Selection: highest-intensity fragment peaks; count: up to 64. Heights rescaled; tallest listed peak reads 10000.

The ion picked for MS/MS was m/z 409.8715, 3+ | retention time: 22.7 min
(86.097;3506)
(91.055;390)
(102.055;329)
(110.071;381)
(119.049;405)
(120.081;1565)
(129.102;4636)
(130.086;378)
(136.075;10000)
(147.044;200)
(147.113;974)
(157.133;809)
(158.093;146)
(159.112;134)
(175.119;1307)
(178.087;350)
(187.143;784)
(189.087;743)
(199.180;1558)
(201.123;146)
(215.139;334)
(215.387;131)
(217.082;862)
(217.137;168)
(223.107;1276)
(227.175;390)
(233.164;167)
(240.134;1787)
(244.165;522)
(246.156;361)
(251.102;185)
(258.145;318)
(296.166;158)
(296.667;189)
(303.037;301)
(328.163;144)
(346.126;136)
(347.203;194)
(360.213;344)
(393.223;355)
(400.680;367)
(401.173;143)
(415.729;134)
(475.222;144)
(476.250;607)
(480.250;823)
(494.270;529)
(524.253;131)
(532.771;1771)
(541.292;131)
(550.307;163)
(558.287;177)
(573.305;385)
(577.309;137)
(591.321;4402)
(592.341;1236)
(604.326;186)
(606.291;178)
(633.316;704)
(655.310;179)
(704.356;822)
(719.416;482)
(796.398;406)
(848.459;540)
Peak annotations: 102.055 imm E | 120.081 imm F | 136.075 imm Y | 158.093 y1-NH3 | 175.119 y1 | 189.087 int SE-CO | 217.082 int SE | 223.107 a2 | 240.134 int EK-H2O | 246.156 y2 | 251.102 b2 | 258.145 int EK | 296.166 y5^2 | 346.126 int SEE | 360.213 y6^2 | 393.223 y3 | 415.729 y7-H2O^2 | 480.250 y8-H2O^2 | 494.270 y4 | 524.253 y9-NH3^2 | 532.771 y9^2 | 591.321 y5 | 719.416 y6 | 848.459 y7
Proposed peptides:
1) YSEEKPTFAR | almost certain, 99%
Formula: C55H82N14O18; Monoisotopic mass: 1226.5932 Da; Intensity explained: 55%; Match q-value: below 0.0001; Protein match: Mitochondrial 2-oxoglutarate/malate carrier protein (100121678, A0A7M7G6N0); Location: 106-115

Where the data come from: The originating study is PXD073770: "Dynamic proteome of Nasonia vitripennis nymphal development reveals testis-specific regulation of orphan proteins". Derived from Nasonia vitripennis. Cleaved with trypsin. The peptides were measured on Q Exactive HF.